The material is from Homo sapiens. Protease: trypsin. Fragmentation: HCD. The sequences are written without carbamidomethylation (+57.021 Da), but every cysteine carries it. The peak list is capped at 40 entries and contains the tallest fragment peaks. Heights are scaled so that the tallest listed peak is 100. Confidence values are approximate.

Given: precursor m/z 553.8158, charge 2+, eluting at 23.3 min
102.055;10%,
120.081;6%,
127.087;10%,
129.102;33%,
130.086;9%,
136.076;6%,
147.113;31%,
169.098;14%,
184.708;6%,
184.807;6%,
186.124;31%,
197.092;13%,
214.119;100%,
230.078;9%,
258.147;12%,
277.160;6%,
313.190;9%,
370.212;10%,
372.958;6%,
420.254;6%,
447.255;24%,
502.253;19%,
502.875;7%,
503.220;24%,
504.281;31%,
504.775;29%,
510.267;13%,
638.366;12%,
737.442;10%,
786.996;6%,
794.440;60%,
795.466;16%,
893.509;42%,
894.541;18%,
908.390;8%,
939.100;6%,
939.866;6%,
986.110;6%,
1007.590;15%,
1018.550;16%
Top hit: VNVGVKYAEK
Probability correct: 99%
Modifications: none
Elemental formula: C50H83N13O15
Monoisotopic mass: 1105.6132 Da
Precursor mass error: +3.5 ppm
Intensity explained: 60%
Bond coverage: 5 of 9
Protein's organism: Homo sapiens
Residues whose order the peaks leave open: V5-E9
Peak identities: [(147.113, "y1"), (794.440, "y7"), (893.509, "y8"), (447.255, "y8++"), (504.281, "y9++"), (214.119, "b2"), (313.190, "b3"), (370.212, "b4"), (129.102, "y1-H2O"), (130.086, "y1-NH3"), (258.147, "y2-H2O"), (197.092, "b2-NH3"), (186.124, "a2"), (102.055, "immonium E"), (136.076, "immonium Y")]